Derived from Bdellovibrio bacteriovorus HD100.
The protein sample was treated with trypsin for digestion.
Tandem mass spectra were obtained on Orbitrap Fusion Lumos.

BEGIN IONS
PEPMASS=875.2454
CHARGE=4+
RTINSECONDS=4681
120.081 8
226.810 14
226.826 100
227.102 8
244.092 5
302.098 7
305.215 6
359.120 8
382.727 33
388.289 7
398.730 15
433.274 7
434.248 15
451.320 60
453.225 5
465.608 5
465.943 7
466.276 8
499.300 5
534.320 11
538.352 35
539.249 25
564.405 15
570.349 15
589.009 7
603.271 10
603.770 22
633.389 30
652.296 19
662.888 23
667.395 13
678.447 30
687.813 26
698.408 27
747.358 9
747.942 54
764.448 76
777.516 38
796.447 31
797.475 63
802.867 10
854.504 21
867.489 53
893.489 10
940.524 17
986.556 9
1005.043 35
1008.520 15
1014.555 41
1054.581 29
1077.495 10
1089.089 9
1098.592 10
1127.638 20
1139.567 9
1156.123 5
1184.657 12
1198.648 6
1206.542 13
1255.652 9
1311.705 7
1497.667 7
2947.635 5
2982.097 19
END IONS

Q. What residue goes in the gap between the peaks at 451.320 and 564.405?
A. The residue matching the gap of 113.085 is leucine or isoleucine (L/I), residue mass 113.084.

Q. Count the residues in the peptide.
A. Number of residues: 25.

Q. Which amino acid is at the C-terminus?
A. That is lysine (K).

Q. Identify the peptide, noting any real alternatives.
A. {"[TMTpro]-TSDVK[TMTpro]GQAVVNGDEVSAENIVVNLK[TMTpro]": "confident, 99%"}

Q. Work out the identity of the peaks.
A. b10^2 797.475 | y1 451.320 | b9^2 747.942 | y13^2 867.489 | y4 777.516 | b14^2 1005.043 | y3 678.447 | b15^2 1054.581 | b8^2 698.408 | b7^2 662.888 | b11^2 854.504 | b13^2 940.524 | b5^2 570.349 | y2 564.405 | b16-18^2 1089.089 | b20^2 1311.705 | internal-GDE 302.098 | cleaved tag 305.215
Apparently also in the isolation window: [TMTpro]-QTVYAFLGDGEMDEPESK[TMTpro] [z=3] - b2 534.320 | y2 538.352 | b3 633.389 | y3 667.395 | y4 764.448 | b4 796.447 | y5 893.489 | y6 1008.520 | b6 1014.555 | b7 1127.638 | b8 1184.657 | y11 1497.667